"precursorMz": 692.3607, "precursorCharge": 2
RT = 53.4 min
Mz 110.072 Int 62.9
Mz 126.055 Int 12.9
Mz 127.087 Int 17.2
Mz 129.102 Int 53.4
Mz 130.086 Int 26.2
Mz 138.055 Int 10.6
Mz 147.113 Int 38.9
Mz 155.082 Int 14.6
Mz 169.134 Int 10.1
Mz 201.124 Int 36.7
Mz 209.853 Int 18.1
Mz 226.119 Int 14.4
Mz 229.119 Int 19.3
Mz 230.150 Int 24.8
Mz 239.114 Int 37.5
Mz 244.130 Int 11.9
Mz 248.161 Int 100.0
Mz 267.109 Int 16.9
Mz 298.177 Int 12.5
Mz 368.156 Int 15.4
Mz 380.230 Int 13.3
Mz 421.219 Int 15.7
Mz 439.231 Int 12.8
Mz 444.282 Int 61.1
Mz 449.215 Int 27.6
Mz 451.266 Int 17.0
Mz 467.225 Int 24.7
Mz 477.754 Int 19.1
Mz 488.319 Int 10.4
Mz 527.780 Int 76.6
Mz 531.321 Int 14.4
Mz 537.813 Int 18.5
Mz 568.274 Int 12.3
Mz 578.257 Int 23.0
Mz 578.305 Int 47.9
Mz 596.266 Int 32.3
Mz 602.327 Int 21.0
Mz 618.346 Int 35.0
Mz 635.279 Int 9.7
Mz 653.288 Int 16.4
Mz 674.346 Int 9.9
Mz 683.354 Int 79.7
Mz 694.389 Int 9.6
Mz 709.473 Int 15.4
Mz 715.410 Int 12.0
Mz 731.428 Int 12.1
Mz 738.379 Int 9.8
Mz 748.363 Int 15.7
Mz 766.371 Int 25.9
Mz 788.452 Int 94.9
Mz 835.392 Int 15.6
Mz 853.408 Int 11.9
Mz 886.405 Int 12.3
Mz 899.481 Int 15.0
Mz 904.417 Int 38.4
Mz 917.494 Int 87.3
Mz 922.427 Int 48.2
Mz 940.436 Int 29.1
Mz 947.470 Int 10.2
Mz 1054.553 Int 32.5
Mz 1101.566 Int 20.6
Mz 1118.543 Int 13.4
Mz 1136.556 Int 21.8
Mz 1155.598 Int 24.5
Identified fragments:
m/z 110.07: imm H
m/z 129.10: y1-H2O
m/z 130.09: y1-NH3
m/z 147.11: y1
m/z 201.12: a2
m/z 229.12: b2
m/z 230.15: y2-H2O
m/z 239.11: internal TH
m/z 248.16: y2
m/z 267.11: internal HQ[+0.9840]
m/z 298.18: internal PVT
m/z 368.16: internal THQ[+0.9840]
m/z 439.23: a4
m/z 444.28: y4
m/z 449.22: b4-H2O
m/z 467.23: b4
m/z 527.78: y10++
m/z 568.27: a5
m/z 578.26: b5-H2O
m/z 578.31: y11++
m/z 596.27: b5
m/z 618.35: y6
m/z 635.28: b6-H2O
m/z 653.29: b6
m/z 683.35: p-H2O++
m/z 731.43: y7
m/z 738.38: a7
m/z 748.36: b7-H2O
m/z 766.37: b7
m/z 788.45: y8
m/z 835.39: b8-H2O
m/z 853.41: b8
m/z 899.48: y9-H2O
m/z 917.49: y9
m/z 922.43: b9-H2O
m/z 940.44: b9
m/z 1054.55: y10
m/z 1118.54: b11-H2O
m/z 1136.56: b11
m/z 1155.60: y11
Putative IDs:
1) EVTHQ[+0.9840]GLSSPVTK (prob. 99%)
Modified residues: deamidation on Q5
Molecular formula: C59H98N16O22
Calculated mass: 1382.7042 Da
Explained intensity: 79%
Bonds covered: 10 of 12
Stretches of unproven order: E1-V2, P10-V11

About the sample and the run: Biological source: Homo sapiens. Experimental condition: material: stimulated saliva; extract: LysC and trypsin digest; method: nano-LC C18 reversed phase, Q Exactive HF, top12 DDA HCD. Precursor fragmentation: HCD.